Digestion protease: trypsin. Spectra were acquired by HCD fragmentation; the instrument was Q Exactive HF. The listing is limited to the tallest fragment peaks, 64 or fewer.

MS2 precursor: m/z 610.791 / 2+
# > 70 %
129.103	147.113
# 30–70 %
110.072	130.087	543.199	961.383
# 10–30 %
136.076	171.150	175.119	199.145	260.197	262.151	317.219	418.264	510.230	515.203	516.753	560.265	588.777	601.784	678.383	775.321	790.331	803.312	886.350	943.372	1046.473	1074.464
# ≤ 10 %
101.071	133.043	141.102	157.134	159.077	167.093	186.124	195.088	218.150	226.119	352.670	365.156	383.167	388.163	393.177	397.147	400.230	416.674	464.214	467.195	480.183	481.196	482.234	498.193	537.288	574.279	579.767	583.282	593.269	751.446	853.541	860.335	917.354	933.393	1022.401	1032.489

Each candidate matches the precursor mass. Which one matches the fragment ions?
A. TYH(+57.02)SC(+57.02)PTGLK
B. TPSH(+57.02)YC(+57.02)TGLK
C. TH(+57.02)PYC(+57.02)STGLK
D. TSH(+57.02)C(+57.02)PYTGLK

Option D. b and y ion matches: 9 for A, 9 for B, 9 for C and 14 for D.

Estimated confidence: 90%
Assignments:
- H immonium, 110.07
- y(1)-H2O, 129.10
- y(1)-NH3, 130.09
- C(cam) immonium, 133.04
- Y immonium, 136.08
- y(1), 147.11
- internal TG, 159.08
- y(2), 260.20
- y(3), 317.22
- b(3)-H2O, 365.16
- b(3), 383.17
- y(4), 418.26
- b(8)(2+), 481.20
- a(4), 515.20
- y(8)(2+), 516.75
- b(4), 543.20
- y(9)(2+), 560.27
- precursor-H2O(2+), 601.78
- y(6), 678.38
- a(6), 775.32
- b(6), 803.31
- b(7)-H2O, 886.35
- a(8), 933.39
- b(8)-H2O, 943.37
- b(8), 961.38
- y(8), 1032.49
- a(9), 1046.47
- b(9), 1074.46